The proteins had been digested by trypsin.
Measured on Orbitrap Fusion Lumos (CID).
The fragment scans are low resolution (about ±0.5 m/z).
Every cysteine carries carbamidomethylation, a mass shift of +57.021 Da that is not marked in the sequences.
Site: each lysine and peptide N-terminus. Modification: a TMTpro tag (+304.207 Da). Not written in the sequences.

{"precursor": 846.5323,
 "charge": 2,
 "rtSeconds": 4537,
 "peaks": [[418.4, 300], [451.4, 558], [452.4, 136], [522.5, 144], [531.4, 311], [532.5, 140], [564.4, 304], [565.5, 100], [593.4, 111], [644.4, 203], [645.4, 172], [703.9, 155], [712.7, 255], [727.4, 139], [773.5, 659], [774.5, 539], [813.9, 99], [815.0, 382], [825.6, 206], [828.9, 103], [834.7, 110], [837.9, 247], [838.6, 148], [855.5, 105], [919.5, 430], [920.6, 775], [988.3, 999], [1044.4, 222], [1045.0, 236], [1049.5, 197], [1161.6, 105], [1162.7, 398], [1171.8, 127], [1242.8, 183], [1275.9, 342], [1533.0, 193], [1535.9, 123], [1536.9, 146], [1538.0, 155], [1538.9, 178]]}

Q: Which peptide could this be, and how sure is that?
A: LILEPTQAAK
How sure: almost certain
Close rivals: none close

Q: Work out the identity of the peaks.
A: 773.5 (b4) | 451.4 (y1) | 919.5 (y6) | 531.4 (b2) | 418.4 (b1) | 837.9 (precursor-H2O²⁺) | 644.4 (b3) | 522.5 (y2) | 532.5 (b2+i) | 452.4 (y1+i) | 593.4 (y3) | 1161.6 (y8)

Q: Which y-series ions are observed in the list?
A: y1, y2, y3, y6 and y8.

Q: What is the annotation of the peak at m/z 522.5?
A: m/z 522.5 is identified as y2, representing the last 2 residues (AK), charge 1+.

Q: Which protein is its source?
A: Midasin (MDN1, Q9NU22), residues 5333 to 5342.